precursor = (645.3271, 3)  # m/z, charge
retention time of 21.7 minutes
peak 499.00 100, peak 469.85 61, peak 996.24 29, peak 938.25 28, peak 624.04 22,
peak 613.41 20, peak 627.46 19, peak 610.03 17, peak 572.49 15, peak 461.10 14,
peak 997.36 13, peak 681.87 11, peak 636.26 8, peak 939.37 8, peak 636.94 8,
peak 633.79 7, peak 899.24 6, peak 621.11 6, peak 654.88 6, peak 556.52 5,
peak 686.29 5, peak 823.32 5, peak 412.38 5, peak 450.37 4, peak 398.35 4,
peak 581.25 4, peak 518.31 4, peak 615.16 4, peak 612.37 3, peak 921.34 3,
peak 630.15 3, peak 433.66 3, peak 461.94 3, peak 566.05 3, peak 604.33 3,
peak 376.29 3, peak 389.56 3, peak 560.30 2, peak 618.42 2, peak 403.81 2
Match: (tmt)-VQDNHDPPNQSGLQR - 99%
Chemical formula: C77[13C]4H129N26[15N]O28; Error: -0.5 ppm; Share of listed intensity explained: 64%; Cleavages seen: 7 of 14; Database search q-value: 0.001; Protein's organism: Homo sapiens; Residues the ladder does not order: V1-D3, P8-N9, S11-R15
Marked peaks:
499.00,y(9)++
469.85,b(6)++
996.24,y(9)
938.25,b(6)
624.04,b(9)++
997.36,y(9) 13C
681.87,y(12)++
939.37,b(6) 13C
899.24,y(8)
686.29,b(4)
823.32,b(5)
450.37,y(8)++
518.31,b(7)++
921.34,b(6)-NH3
560.30,y(5)

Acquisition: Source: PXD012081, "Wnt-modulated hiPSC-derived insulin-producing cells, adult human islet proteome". Taxon: Homo sapiens. Conditions of this sample: run type: fraction series; material: hiPSC-derived pancreatic endocrine cells and adult pancreatic islets (mixed in TMT pool); extract: basic pH reversed-phase peptide fraction. The protease used was trypsin. MS/MS on Orbitrap Fusion, fragmentation by CID. The fragment scans are low resolution (about ±0.5 m/z).